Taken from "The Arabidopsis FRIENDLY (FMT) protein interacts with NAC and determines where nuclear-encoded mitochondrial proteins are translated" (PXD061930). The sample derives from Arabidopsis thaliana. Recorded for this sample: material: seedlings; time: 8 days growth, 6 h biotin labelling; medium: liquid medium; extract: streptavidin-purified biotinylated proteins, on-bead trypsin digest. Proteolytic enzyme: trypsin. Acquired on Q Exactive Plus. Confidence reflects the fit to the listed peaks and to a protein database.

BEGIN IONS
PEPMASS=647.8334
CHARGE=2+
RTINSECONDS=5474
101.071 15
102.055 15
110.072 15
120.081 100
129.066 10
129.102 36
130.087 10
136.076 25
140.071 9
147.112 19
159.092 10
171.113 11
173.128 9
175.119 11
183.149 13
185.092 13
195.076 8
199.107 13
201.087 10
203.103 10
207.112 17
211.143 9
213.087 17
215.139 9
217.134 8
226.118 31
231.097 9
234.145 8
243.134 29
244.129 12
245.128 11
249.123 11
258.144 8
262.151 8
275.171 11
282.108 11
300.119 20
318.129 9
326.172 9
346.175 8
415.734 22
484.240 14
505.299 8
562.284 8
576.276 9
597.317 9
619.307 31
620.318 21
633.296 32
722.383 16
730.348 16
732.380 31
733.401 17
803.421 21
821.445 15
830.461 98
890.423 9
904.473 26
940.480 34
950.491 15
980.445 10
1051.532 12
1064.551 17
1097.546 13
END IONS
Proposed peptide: ETSFPLDSAISK - 90%
Error: +5.4 ppm; Bond coverage: 8 of 11; Observed mass: 1293.652 Da
Assigned peaks:
147.112,y1+
234.145,y2+
505.299,y5+
620.318,y6+
733.401,y7+
830.461,y8+
415.734,y8++
231.097,b2+
318.129,b3+
129.102,y1-H2O+
130.087,y1-NH3+
213.087,b2-H2O+
300.119,b3-H2O+
102.055,a1+
203.103,a2+
326.172,PLD internal
484.240,PLDSA internal
120.081,imm F